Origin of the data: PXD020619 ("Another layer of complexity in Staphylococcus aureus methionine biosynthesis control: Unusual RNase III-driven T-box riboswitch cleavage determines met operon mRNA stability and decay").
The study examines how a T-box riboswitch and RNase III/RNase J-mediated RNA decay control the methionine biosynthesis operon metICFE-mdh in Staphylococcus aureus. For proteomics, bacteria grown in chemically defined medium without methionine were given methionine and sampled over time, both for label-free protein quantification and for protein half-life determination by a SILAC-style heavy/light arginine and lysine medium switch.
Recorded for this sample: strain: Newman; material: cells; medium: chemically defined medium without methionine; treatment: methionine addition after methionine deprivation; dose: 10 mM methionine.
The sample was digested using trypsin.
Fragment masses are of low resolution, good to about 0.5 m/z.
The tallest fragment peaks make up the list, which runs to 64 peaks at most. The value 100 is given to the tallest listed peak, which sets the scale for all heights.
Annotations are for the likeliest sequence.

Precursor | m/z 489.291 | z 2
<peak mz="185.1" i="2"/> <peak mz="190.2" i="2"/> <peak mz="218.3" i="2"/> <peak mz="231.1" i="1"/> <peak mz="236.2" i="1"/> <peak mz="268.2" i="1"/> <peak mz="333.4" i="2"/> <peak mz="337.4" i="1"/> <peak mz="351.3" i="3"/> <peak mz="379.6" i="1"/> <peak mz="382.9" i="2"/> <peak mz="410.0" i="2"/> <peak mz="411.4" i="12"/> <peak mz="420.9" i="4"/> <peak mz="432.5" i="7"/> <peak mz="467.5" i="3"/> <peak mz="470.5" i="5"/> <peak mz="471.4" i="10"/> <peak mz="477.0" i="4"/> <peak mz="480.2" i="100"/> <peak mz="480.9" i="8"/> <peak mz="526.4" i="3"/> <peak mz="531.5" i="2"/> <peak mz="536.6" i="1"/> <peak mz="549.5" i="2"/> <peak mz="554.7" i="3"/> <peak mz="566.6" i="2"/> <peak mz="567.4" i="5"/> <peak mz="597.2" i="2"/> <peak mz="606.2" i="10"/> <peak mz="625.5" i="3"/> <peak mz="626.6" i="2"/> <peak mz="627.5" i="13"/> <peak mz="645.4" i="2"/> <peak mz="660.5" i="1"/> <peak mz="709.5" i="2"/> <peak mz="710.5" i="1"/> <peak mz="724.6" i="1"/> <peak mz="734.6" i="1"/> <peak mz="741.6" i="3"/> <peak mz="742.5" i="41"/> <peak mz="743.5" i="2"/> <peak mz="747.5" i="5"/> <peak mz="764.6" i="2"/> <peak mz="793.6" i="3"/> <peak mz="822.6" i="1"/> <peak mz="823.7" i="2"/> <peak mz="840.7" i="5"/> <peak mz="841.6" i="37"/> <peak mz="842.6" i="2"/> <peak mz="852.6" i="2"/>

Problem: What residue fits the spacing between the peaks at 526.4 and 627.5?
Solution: The gap is 101.1, which matches threonine (T), residue mass 101.0.

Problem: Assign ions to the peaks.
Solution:
- b3, 351.3
- y3, 411.4
- prec-H2O^2, 480.2
- y4, 526.4
- b5-H2O, 549.5
- b5, 567.4
- y5, 627.5
- y6, 742.5
- y6 13C, 743.5
- b7, 793.6
- y7, 841.6
- y7 13C, 842.6

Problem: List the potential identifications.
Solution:
- K[Label:13C(6)15N(2)]VDTDILR[Label:13C(6)15N(4)] | confident, 99%

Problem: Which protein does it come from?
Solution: Lipid II isoglutaminyl synthase (glutamine-hydrolyzing) subunit MurT (murT, A0A0H3KHJ5), residues 34 to 41.

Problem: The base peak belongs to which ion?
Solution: The signal at m/z 480.2 is annotated prec-H2O^2: the whole peptide after loss of water.

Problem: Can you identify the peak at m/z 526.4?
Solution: The peak at m/z 526.4 is assigned to y4, which represents the last 4 residues (DILR), charge 1+.